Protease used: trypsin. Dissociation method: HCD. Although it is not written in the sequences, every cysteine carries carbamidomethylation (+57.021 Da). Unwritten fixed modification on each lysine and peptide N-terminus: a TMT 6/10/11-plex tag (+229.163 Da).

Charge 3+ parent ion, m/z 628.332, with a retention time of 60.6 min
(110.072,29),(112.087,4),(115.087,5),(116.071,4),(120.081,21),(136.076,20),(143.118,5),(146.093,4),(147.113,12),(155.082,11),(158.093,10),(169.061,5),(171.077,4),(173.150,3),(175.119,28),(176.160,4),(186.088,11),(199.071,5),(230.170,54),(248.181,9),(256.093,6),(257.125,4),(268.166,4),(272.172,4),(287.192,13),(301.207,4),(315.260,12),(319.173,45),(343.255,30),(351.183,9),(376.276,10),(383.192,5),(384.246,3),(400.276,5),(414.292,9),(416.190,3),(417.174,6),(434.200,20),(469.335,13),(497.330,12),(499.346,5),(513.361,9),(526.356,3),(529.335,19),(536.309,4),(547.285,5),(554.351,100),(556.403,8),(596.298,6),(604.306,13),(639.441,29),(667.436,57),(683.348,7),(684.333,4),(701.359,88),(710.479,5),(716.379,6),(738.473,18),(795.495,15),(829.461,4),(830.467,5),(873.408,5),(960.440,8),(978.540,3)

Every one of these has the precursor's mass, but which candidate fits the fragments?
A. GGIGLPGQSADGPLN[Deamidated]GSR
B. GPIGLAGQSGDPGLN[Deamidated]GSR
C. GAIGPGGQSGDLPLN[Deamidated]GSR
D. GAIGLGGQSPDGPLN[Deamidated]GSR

The peptide is GPIGLAGQSGDPGLN[Deamidated]GSR (B). Matched b and y ion counts: 7 for A, 16 for B, 5 for C and 7 for D.

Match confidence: secure, 99%
Marked peaks:
| m/z | ion |
|---|---|
| 175.119 | y1 +R |
| 319.173 | y3 +GS |
| 434.200 | y4 +N[Deamidated] |
| 547.285 | y5 +L |
| 604.306 | y6 +G |
| 701.359 | y7 +P |
| 351.183 | y7^2+ |
| 873.408 | y9 +GD |
| 960.440 | y10 +S |
| 287.192 | b1 +G |
| 384.246 | b2 +P |
| 497.330 | b3 +I |
| 554.351 | b4 +G |
| 667.436 | b5 +L |
| 738.473 | b6 +A |
| 795.495 | b7 +G |
| 158.093 | y1-NH3 |
| 416.190 | y4-H2O |
| 417.174 | y4-NH3 |
| 683.348 | y7-H2O |
| 684.333 | y7-NH3 |
| 469.335 | a3 |
| 526.356 | a4 |
| 639.441 | a5 |
| 710.479 | a6 |
| 155.082 | int PG |
| 186.088 | int GQ |
| 257.125 | int AGQ |
| 268.166 | int PIG |
| 383.192 | int DPGL |
| 112.087 | Imm-R-NH3 |
| 230.170 | whole tag |